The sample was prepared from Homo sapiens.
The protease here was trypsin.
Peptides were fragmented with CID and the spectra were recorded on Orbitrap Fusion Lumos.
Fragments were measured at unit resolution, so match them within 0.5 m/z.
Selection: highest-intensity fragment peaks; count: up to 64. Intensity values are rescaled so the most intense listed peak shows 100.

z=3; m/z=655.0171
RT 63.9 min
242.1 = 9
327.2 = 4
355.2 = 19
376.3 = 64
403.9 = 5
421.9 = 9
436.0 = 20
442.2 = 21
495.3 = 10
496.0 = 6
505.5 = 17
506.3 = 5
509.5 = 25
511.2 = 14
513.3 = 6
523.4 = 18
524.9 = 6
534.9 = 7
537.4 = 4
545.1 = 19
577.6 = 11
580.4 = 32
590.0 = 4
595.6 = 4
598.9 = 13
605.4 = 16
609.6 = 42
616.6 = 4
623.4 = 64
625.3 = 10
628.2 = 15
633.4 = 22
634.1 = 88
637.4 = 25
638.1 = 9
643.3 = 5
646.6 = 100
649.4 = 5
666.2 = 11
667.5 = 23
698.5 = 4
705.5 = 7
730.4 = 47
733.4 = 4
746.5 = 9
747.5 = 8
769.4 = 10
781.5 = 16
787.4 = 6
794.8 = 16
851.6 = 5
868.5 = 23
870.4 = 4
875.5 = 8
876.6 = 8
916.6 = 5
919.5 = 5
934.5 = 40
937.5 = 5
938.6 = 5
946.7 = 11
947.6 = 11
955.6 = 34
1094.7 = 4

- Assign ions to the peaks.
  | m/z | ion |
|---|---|
| 376.3 | y(1)+ |
| 505.5 | y(2)+ |
| 633.4 | y(3)+ |
| 746.5 | y(4)+ |
| 875.5 | y(5)+ |
| 946.7 | y(6)+ |
| 733.4 | b(4)+ |
| 870.4 | b(5)+ |
| 436.0 | b(5)++ |
| 509.5 | b(6)++ |
| 545.1 | b(7)++ |
| 609.6 | b(8)++ |
| 666.2 | b(9)++ |
| 705.5 | a(4)+ |
| 506.3 | y(2)+ isotope |

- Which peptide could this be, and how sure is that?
  [TMT6plex]-EVQM[Oxidation]HFAELQEK[TMT6plex], probability 99%

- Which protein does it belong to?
  Centromere protein F (CENPF, P49454), residues 1399 to 1410.